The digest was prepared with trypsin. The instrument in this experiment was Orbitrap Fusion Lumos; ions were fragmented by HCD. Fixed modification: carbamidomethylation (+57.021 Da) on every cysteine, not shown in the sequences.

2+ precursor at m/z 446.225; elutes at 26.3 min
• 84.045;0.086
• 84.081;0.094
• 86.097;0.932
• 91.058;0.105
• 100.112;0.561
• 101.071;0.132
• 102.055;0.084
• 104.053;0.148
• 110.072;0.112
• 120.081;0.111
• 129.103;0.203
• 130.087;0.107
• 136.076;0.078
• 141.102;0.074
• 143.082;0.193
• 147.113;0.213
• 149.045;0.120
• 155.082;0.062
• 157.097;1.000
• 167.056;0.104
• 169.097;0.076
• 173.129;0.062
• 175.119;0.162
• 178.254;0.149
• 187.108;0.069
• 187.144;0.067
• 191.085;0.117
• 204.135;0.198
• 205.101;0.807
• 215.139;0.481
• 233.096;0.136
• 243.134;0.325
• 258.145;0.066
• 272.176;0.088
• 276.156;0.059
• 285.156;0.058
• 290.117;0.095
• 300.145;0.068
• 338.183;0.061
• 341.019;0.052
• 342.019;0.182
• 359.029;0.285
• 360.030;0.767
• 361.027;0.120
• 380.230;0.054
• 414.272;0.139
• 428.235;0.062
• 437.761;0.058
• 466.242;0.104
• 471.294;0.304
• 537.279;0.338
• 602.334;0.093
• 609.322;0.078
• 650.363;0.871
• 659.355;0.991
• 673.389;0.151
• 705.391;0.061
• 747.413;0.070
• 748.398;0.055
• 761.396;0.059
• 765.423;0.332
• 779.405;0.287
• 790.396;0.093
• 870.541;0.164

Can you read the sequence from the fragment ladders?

The precursor, m/z 446.225 with charge state 2+, has neutral mass 890.435 Da.

y ladder, read from the C-terminal end, beginning with water plus a proton (19.018):
y1 147.113: +128.095 = K
y2 204.135: +57.022 = G
y4 414.272: +210.137 = maybe L/I + P; order not shown
y5 471.294: +57.022 = G
y6 602.334: +131.040 = M
y7 659.355: +57.021 = G
y8 790.396: +131.041 = M
What remains between the final y ion and the whole peptide (MH+)? 101.05 = T

The b-ion series, read from the N-terminus, with a start of 1.007 (one proton):
b2 233.096: +232.089 = maybe M + T; order not shown
b3 290.117: +57.021 = G

That gives TMGMG[210.137]GK; these steps do not settle the rest.

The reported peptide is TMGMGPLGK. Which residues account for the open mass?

The gap of 210.137 is PL, calculated 210.137.
Its calculated mass is 890.435 Da, and the precursor gives 890.435.

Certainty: firm, 99%
Ions assigned: 147.113: y_1, 204.135: y_2, 414.272: y_4, 471.294: y_5, 602.334: y_6, 659.355: y_7, 790.396: y_8, 233.096: b_2, 290.117: b_3, 129.103: y_1-H2O, 130.087: y_1-NH3, 187.108: y_2-NH3, 205.101: a_2, 84.081: immonium K-NH3, 86.097: immonium L/I, 104.053: immonium M